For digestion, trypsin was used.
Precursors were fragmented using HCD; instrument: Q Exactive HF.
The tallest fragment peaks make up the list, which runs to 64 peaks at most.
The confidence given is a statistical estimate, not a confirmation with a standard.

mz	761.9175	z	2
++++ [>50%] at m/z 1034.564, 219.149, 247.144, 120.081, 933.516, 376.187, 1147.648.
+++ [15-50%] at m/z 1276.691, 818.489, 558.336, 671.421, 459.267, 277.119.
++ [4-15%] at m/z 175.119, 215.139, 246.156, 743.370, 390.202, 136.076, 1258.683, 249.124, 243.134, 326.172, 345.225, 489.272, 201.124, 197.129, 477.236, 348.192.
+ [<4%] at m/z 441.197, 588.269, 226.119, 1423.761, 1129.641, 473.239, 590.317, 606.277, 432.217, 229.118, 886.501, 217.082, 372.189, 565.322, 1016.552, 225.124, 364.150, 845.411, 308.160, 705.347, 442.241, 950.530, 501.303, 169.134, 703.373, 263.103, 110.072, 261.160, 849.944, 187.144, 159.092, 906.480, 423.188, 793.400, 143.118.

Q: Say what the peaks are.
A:
  175.12 y1 +R
  246.16 y2 +A
  345.23 y3 +V
  459.27 y4 +N
  558.34 y5 +V
  671.42 y6 +L
  818.49 y7 +F
  933.52 y8 +D
  1034.56 y9 +T
  1147.65 y10 +L
  1276.69 y11 +E
  1423.76 y12 +F
  247.14 b2 +VF
  376.19 b3 +E
  489.27 b4 +L
  590.32 b5 +T
  705.35 b6 +D
  442.24 y4-NH3
  1016.55 y9-H2O
  1129.64 y10-H2O
  565.32 y10-H2O(2+)
  1258.68 y11-H2O
  703.37 y12-H2O(2+)
  219.15 a2
  348.19 a3
  187.14 internal LT-CO
  197.13 internal LT-H2O
  215.14 internal LT
  217.08 internal TD
  225.12 internal EL-H2O
  243.13 internal EL
  249.12 internal FE-CO
  261.16 internal FL
  263.10 internal DF
  277.12 internal FE
  364.15 internal TDF
  390.20 internal FEL
  477.24 internal LTDF
  120.08 F immonium

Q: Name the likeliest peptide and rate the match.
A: VFELTDFLVNVAR
Confidence: very strong
Other candidates: -